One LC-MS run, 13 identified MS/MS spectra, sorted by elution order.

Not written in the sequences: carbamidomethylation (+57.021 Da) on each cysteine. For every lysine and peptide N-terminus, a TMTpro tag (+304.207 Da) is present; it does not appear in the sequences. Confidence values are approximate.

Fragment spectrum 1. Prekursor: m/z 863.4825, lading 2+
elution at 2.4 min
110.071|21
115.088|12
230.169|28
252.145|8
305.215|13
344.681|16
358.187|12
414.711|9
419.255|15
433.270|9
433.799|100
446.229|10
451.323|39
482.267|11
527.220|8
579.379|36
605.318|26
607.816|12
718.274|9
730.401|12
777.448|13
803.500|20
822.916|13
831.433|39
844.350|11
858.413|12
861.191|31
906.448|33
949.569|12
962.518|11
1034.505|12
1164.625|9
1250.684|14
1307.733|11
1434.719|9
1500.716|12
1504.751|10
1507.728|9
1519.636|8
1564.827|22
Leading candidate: NGETAEQLQK (0.99)
Modified residues: only the fixed ones
Precursor mass error: -2.9 ppm
Bonds covered: 8 of 9
Order taken from the database: T4-A5
Matched peaks:
451.323 y1
579.379 y2
906.448 b6
605.318 b3
803.500 y4-NH3
419.255 b1
1250.684 y8
305.215 whole tag
1034.505 b7
949.569 y5
1307.733 y9

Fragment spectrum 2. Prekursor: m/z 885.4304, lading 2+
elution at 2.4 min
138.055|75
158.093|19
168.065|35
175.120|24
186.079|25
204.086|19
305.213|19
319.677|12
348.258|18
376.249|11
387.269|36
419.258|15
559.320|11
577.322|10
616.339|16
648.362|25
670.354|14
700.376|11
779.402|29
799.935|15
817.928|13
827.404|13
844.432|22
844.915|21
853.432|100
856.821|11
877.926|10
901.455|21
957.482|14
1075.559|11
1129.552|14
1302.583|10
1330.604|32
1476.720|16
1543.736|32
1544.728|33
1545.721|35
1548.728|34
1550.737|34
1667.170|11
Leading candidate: ASNAMM[Oxidation]NNNDLVR (0.95)
Modified residues: oxidation on M6
Precursor mass error: -3.3 ppm
Bonds covered: 8 of 12
Order taken from the database: S2-N3, N9-D10, L11-V12
Matched peaks:
853.432 parent-CH4SO(2+)
387.269 y3
1330.604 y12-CH4SO
779.402 b5
648.362 b4
175.120 y1
844.432 y7
305.213 whole tag
158.093 y1-NH3
348.258 a1
616.339 y5
827.404 y7-NH3
559.320 b3-H2O
376.249 b1
577.322 b3

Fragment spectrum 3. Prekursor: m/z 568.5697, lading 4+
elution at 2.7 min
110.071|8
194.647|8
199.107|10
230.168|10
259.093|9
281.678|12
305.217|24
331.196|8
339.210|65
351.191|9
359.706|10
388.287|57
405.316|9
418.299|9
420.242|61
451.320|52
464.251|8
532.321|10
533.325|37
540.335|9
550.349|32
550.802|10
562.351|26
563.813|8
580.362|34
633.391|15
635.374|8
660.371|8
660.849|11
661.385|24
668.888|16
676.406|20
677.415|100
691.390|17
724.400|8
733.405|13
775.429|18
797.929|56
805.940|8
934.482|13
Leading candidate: DLQGGEKEEPEK (0.99)
Modified residues: only the fixed ones
Precursor mass error: -3.5 ppm
Bonds covered: 9 of 11
Order taken from the database: E6-K7
Matched peaks:
677.415 y3
339.210 y3(2+)
420.242 b1
797.929 b9(2+)
451.320 y1
533.325 b2
580.362 y2
562.351 y2-H2O
661.385 b3
305.217 whole tag
775.429 b5
691.390 internal EKE
668.888 b7(2+)
633.391 a3
733.405 b8(2+)
281.678 y2-H2O(2+)
259.093 internal EE
805.940 y9(2+)
724.400 b8-H2O(2+)
660.371 b7-NH3(2+)

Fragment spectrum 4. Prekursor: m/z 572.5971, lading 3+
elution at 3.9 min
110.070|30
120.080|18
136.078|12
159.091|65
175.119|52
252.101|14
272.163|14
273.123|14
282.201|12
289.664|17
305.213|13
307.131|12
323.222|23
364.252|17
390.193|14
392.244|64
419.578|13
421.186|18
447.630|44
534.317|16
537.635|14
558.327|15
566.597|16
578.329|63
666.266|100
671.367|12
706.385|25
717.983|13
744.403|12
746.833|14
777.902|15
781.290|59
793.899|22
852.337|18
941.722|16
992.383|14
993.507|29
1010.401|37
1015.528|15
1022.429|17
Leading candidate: SWQGTADGGMMDR (0.99)
Modified residues: only the fixed ones
Precursor mass error: -1.9 ppm
Bonds covered: 8 of 12
Order taken from the database: G4-T5, G8-M10, M11-D12
Matched peaks:
666.266 y6
159.091 immonium W
392.244 b1
578.329 b2
781.290 y7
175.119 y1
1010.401 y10
706.385 b3
852.337 y8
421.186 y3
364.252 a1
566.597 parent-H2O(3+)
992.383 y10-H2O
273.123 y2-NH3
305.213 whole tag

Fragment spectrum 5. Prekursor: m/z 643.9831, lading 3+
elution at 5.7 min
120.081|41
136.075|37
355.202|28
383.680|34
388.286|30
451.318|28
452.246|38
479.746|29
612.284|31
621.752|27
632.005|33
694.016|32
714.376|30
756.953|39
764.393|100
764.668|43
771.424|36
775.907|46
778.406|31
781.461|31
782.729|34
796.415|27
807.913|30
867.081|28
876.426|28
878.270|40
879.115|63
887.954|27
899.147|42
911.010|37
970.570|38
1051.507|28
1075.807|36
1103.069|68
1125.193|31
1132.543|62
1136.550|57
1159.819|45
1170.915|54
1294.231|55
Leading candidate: M[Oxidation]CPGLSEAPELYSR (0.90)
Modified residues: oxidation on M1
Precursor mass error: -1.1 ppm
Bonds covered: 4 of 13
Order taken from the database: P3-L5, S6-A8, P9-R14
Matched peaks:
764.393 y6
452.246 b1
136.075 immonium Y
612.284 b2
1051.507 y9

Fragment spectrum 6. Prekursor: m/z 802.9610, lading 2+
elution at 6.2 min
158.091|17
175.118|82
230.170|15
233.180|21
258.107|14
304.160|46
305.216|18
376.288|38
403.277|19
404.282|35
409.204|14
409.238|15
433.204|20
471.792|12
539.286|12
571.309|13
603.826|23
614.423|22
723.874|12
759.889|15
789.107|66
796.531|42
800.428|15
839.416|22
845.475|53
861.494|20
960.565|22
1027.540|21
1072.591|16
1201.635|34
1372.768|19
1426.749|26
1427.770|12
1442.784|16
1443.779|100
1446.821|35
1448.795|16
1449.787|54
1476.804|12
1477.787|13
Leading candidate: VVQETVLVEER (0.99)
Modified residues: only the fixed ones
Precursor mass error: -1.9 ppm
Bonds covered: 7 of 10
Order taken from the database: V2-E4, L7-V8
Matched peaks:
175.118 y1
845.475 y7
304.160 y2
376.288 a1
404.282 b1
1201.635 y10
960.565 b6
433.204 y3
861.494 b5
305.216 whole tag
158.091 y1-NH3

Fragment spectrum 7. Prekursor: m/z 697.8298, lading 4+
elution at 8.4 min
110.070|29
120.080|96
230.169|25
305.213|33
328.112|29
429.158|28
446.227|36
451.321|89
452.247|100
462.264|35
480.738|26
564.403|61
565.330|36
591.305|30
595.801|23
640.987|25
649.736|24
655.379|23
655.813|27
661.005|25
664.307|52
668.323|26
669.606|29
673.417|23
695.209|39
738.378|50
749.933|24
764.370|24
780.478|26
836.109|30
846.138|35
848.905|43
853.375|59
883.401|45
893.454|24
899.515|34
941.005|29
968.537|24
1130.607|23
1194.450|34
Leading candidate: M[Oxidation]IATDPDDTHAYNVADFESLSR (0.90)
Modified residues: oxidation on M1
Precursor mass error: -2.9 ppm
Bonds covered: 6 of 21
Order taken from the database: A3-N13, V14-D16, S19-R22
Matched peaks:
452.247 b1
120.080 immonium F
738.378 y6
883.401 b13(2+)
565.330 b2
462.264 y4
305.213 whole tag
591.305 y5
110.070 immonium H
328.112 internal DPD
429.158 internal TDPD
673.417 b4-CH4SO

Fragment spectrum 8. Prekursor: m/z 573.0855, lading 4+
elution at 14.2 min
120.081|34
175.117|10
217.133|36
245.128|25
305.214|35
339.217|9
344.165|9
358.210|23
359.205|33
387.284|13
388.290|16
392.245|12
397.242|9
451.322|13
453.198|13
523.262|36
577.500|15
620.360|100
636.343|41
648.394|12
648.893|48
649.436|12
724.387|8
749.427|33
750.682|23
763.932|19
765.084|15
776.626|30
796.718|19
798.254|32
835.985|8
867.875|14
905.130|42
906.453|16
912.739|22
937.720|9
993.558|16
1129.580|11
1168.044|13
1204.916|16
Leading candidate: SLDPFKPFIIFSNR (0.99)
Modified residues: only the fixed ones
Precursor mass error: -2.1 ppm
Bonds covered: 7 of 13
Order taken from the database: L2-D3, P4-K6, P7-F8, F11-N13
Matched peaks:
620.360 b3
648.893 b6(2+)
636.343 y5
523.262 y4
305.214 whole tag
120.081 immonium F
749.427 y6
358.210 internal PFI
993.558 y8
392.245 b1
175.117 y1

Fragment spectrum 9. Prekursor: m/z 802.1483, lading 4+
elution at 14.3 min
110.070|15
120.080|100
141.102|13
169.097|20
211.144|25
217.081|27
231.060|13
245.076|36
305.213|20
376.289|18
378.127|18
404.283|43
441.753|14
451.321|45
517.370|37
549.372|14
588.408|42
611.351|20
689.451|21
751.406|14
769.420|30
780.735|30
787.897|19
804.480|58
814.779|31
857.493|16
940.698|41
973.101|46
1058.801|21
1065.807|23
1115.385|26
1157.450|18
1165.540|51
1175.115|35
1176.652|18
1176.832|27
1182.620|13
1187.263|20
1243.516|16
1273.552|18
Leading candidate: VLATDFDDEFDDEEPLPAIGTCK (0.90)
Modified residues: only the fixed ones
Precursor mass error: -0.9 ppm
Bonds covered: 9 of 22
Order taken from the database: F6-A18, G20-T21
Matched peaks:
120.080 immonium F
804.480 b5
451.321 y1
404.283 b1
588.408 b3
517.370 b2
769.420 y4
689.451 b4
305.213 whole tag
611.351 y2
376.289 a1
378.127 internal DFD
751.406 y4-H2O
441.753 y5(2+)

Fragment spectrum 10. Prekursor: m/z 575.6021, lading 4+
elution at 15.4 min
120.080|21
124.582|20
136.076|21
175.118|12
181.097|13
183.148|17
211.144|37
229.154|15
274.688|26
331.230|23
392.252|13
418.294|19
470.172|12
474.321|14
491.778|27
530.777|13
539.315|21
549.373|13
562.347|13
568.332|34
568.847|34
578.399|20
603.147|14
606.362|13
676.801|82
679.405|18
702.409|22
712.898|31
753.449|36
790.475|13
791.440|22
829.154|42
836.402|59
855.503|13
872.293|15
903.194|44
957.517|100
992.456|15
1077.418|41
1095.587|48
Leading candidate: SFLTTYQVLALPIPK (0.90)
Modified residues: only the fixed ones
Precursor mass error: -2.4 ppm
Bonds covered: 5 of 14
Order taken from the database: L3-T4, T5-P12, P14-K15
Matched peaks:
753.449 b4
274.688 y2(2+)
331.230 y3(2+)
136.076 immonium Y
539.315 b2
120.080 immonium F
392.252 b1

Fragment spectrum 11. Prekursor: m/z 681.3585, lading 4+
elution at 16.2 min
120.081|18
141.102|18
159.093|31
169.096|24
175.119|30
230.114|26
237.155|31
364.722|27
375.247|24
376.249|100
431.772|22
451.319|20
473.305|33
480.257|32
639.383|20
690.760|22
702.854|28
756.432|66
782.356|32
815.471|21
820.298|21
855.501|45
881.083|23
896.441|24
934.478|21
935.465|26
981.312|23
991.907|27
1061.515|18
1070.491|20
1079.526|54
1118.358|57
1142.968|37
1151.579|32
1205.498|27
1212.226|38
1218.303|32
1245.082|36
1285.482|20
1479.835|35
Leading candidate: APPWVPAMGFTLAPSLGCFVGSR (0.90)
Modified residues: only the fixed ones
Precursor mass error: -1.7 ppm
Bonds covered: 7 of 22
Order taken from the database: P3-W4, P6-A13, P14-L16, G17-S22
Matched peaks:
376.249 b1
756.432 b4
1079.526 y10
855.501 b5
473.305 b2
782.356 y7
480.257 internal PPWV
159.093 immonium W
175.119 y1
1061.515 y10-H2O
120.081 immonium F

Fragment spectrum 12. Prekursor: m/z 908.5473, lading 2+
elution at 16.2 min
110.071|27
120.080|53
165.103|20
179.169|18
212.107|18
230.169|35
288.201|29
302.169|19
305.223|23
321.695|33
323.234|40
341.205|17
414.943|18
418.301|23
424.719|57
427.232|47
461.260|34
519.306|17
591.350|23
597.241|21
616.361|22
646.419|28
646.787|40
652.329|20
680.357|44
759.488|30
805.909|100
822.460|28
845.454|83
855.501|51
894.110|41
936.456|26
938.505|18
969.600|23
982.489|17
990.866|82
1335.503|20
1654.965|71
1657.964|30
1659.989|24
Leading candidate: ILDLVISCFK (0.90)
Modified residues: only the fixed ones
Precursor mass error: -1.4 ppm
Bonds covered: 4 of 9
Order taken from the database: L2-D3, V5-I6, S7-K10
Matched peaks:
845.454 y4
120.080 immonium F
759.488 b4
646.419 b3
418.301 b1

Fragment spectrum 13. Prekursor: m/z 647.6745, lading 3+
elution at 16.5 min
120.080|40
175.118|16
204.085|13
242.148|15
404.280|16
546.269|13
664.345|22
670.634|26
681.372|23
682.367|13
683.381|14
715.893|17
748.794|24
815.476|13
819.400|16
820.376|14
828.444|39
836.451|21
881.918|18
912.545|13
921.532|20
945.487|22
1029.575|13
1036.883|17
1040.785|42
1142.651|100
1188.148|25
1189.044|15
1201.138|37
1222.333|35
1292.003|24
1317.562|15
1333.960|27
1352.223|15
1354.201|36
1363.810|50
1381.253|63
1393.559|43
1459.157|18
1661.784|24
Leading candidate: VYDFLSTFITSGMR (0.90)
Modified residues: only the fixed ones
Precursor mass error: -1.1 ppm
Bonds covered: 5 of 13
Order taken from the database: Y2-D3, F4-S6, T7-F8, I9-M13
Matched peaks:
120.080 immonium F
664.345 y6
404.280 b1
175.118 y1
1029.575 b6
682.367 b3

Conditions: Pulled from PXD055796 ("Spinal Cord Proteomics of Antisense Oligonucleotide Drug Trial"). The sample is from Homo sapiens. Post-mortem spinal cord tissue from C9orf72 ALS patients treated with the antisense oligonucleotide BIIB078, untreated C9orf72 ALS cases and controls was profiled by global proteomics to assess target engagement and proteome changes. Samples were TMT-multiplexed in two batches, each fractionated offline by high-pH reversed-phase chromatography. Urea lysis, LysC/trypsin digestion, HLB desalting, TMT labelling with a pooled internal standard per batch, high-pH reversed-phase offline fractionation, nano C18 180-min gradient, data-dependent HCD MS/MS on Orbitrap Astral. Experimental condition: run type: fraction series; material: spinal cord tissue; extract: high-pH reversed-phase peptide fraction; fraction: 57. Digestion enzyme: trypsin. Fragment spectra were generated by HCD and measured on Orbitrap Astral.